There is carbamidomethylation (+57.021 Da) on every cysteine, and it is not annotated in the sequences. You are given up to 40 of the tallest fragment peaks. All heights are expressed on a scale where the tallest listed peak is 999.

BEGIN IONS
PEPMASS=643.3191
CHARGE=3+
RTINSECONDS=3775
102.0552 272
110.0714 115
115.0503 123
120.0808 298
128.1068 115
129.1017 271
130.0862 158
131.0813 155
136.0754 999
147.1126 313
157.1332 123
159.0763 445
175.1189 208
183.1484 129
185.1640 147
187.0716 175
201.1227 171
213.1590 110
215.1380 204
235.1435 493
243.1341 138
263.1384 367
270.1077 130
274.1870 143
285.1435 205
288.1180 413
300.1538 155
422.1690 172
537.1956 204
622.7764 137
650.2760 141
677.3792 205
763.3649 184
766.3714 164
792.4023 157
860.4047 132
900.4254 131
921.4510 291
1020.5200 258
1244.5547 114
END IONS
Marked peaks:
mz,ion
102.0552,imm. E
110.0714,imm. H
129.1017,y1-H2O+
130.0862,y1-NH3+
131.0813,a2+
147.1126,y1+
159.0763,b2+
270.1077,b3-H2O+
288.1180,b3+
300.1538,int(GEL)
422.1690,y3+
537.1956,y4+
622.7764,y10++
650.2760,y5+
763.3649,y6+
900.4254,y7+
1244.5547,y10+
Best hit: TGELVALSEQHLIDCDK
Probability correct: 0.99
Alternatives: -
PTMs: only the fixed ones | Chemical formula: C81H134N22O30S | Bond coverage: 9 of 16 | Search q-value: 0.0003 | From protein: Cysteine protease (PHATRDRAFT_25433, B7FSZ7) | Residues: 179-195 | Species: Phaeodactylum tricornutum | Neutral mass: 1926.935 Da | Order taken from the database: T1-G2, L4-L7, S8-Q10, C15-D16

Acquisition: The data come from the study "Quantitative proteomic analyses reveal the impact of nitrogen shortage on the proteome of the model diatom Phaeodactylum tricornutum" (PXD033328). Organism: Phaeodactylum tricornutum. Experimental condition: strain: Pt1 CCMP2561; material: cells; time: 7 days. Digested with trypsin. The spectra come from Q Exactive HF, and fragmentation was by HCD.